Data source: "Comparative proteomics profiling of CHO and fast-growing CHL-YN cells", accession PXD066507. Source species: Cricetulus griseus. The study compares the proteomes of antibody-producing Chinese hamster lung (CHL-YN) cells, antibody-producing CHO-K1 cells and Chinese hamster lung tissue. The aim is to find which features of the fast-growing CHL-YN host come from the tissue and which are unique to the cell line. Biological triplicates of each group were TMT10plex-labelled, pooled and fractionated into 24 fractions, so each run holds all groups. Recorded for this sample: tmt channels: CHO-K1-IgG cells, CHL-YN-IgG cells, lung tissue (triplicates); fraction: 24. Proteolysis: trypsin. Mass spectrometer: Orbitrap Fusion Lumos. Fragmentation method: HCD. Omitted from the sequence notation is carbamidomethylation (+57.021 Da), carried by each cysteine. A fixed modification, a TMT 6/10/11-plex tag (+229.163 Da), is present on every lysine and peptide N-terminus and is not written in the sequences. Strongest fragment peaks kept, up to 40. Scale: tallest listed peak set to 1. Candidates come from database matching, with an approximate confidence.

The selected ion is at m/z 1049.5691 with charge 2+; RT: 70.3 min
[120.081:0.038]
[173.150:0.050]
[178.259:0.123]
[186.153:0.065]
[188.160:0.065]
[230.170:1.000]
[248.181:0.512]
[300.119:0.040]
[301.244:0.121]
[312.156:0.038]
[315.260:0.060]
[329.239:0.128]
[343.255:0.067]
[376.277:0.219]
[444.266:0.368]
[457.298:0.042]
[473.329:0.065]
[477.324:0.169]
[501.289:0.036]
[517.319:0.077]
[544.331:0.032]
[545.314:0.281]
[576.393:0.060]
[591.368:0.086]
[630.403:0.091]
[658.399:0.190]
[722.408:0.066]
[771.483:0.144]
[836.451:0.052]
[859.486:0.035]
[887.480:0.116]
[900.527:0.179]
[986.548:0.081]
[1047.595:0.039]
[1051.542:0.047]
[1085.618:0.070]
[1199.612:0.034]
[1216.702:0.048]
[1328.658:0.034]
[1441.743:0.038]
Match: VDTILEFSQNMNTK (99%)
PTMs: only the fixed ones
Molecular formula: C86[13C]8H154N20[15N]2O29S
Mass error: +2.6 ppm
Share of listed intensity explained: 66%
Observed mass: 2097.124 Da
Explained peaks: 120.081 (Imm-F), 230.170 (whole tag), 301.244 (a1), 329.239 (b1), 376.277 (y1), 444.266 (b2), 477.324 (y2), 517.319 (a3), 545.314 (b3), 591.368 (y3), 630.403 (a4), 658.399 (b4), 722.408 (y4), 771.483 (b5), 836.451 (y5), 900.527 (b6), 1047.595 (b7), 1051.542 (y7)